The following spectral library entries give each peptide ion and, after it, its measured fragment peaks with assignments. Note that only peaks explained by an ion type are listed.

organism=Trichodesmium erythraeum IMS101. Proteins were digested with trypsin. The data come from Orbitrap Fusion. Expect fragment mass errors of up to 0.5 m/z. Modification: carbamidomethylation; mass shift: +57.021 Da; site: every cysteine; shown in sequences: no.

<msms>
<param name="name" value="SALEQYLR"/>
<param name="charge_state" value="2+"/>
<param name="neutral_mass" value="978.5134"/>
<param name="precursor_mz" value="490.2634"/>
<mass>131.11 136.13 157.17 158.08 159.09 175.05 271.10 272.11 288.24 401.21 451.22 452.27 561.32 562.26 579.30 690.29 691.34 708.39 709.39 821.42 822.41</mass>
<int>42 8 7 7 34 33 8 12 14 6 28 10 10 16 67 12 13 100 31 65 24</int>
<ion>"a2" "imm(Y)" "y1-H2O" "y1-NH3" "b2" "y1" "y2-NH3" "b3" "y2" "b4" "y3" "y3 isotope" "y4-H2O" "y4-NH3" "y4" "y5-H2O" "y5-NH3" "y5" "y5 isotope" "y6" "y6 isotope"</ion>
</msms>
Assignment confidence: 99%

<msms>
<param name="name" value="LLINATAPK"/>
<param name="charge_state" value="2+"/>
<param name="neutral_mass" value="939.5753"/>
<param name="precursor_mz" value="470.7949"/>
<mass>129.15 147.11 199.16 226.09 227.13 244.15 315.20 340.17 416.21 417.13 436.21 487.28 584.32 601.30 602.31 696.31 714.39 715.41 827.47</mass>
<int>15 12 100 19 39 83 26 22 22 8 8 17 14 60 23 7 79 45 10</int>
<ion>"y1-H2O" "y1" "a2" "y2-H2O" "b2" "y2" "y3" "b3" "y4" "y4 isotope" "b4-H2O" "y5" "y6-NH3" "y6" "y6 isotope" "y7-H2O" "y7" "y7 isotope" "y8"</ion>
</msms>
Assignment confidence: 99%

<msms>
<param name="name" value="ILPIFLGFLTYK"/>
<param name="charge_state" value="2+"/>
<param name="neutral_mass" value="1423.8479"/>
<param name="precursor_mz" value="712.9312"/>
<mass>199.23 227.09 306.25 310.17 411.20 437.17 507.27 524.18 728.30 988.52 989.38 1101.62</mass>
<int>90 26 28 27 41 18 35 19 69 100 63 29</int>
<ion>"a2" "b2" "b3-H2O" "y2" "y3" "b4" "y4-NH3" "y4" "y6" "y8" "y8 isotope" "y9"</ion>
</msms>
Assignment confidence: 99%

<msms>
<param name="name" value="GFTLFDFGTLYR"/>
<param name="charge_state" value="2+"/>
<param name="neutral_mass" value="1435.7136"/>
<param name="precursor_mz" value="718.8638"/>
<mass>175.09 177.14 187.11 205.07 288.15 306.08 321.16 338.17 391.15 401.13 434.17 451.31 534.22 609.29 610.29 756.37 871.41 872.31 1018.46 1131.53 1132.56 1232.60</mass>
<int>19 20 20 22 44 38 6 10 6 11 6 6 6 24 5 100 64 24 86 30 15 7</int>
<ion>"y1" "a2" "b2-H2O" "b2" "b3-H2O" "b3" "y2-NH3" "y2" "a4" "b4-H2O" "y3-NH3" "y3" "y4-H2O" "y5" "y5 isotope" "y6" "y7" "y7 isotope" "y8" "y9" "y9 isotope" "y10"</ion>
</msms>
Assignment confidence: 99%

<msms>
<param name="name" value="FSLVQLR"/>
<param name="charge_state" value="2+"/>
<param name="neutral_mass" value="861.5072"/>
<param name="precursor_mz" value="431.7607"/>
<mass>175.11 207.11 217.06 235.14 288.15 399.18 416.30 417.24 515.32 557.26 628.41 715.40 716.45</mass>
<int>88 36 15 21 66 20 46 17 71 14 67 100 55</int>
<ion>"y1" "a2" "b2-H2O" "b2" "y2" "y3-NH3" "y3" "y3 isotope" "y4" "b5-H2O" "y5" "y6" "y6 isotope"</ion>
</msms>
Assignment confidence: 99%

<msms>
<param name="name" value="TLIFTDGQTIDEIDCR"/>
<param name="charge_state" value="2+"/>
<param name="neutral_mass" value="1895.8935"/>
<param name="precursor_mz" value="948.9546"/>
<mass>175.14 187.11 215.08 328.20 335.08 447.26 558.22 692.30 807.23 1021.45 1090.69 1149.49 1321.48</mass>
<int>56 33 100 44 54 58 35 90 48 62 51 32 60</int>
<ion>"y1" "a2" "b2" "b3" "y2" "a4" "b5-H2O" "y5" "y6" "y8" "b10" "y9" "y11"</ion>
</msms>
Assignment confidence: 99%